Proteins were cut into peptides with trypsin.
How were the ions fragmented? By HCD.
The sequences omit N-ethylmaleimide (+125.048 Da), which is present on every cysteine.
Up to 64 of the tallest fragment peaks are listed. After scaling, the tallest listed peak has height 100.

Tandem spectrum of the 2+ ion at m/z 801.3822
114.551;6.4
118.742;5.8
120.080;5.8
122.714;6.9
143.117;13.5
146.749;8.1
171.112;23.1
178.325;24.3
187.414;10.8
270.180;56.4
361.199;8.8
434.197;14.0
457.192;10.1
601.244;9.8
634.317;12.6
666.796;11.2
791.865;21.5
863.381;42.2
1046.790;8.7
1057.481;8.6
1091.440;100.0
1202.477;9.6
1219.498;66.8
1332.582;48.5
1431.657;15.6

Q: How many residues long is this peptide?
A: Number of residues: 15.

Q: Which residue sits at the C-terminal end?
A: Arginine, i.e. R.

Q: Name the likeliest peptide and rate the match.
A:
#1 AVVLQCGGDSLSGDR	confident

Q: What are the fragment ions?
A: y10+ = 1091.440, y11+ = 1219.498, b3+ = 270.180, y12+ = 1332.582, y9+ = 863.381, b2+ = 171.112, y13+ = 1431.657, y4+ = 434.197, a2+ = 143.117, y6+ = 634.317, y12++ = 666.796, y11-H2O++ = 601.244, y11-NH3+ = 1202.477

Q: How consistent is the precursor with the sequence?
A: Calculated m/z: 801.3830; error: -1.0 ppm.

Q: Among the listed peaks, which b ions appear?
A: b2 and b3.